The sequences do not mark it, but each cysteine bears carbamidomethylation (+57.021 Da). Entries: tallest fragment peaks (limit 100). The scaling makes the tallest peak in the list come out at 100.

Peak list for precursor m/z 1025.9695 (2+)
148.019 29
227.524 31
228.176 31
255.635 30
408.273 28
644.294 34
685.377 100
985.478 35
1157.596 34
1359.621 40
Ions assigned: y5 685.377; y8 985.478; y12 1359.621
Matches: {"IANM[Oxidation]VM[Oxidation]DSTAGQDPQWVR": "60%"}
Neutral mass: 2049.924 Da

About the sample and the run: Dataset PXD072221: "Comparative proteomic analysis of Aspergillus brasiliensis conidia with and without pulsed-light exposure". The sample was prepared from Aspergillus brasiliensis CBS 101740. Experimental condition: strain: CBS 101740; material: conidia; treatment: untreated control; dose: 0 J/cm2. The peptides result from digestion with trypsin. The instrument in this experiment was Q Exactive HF.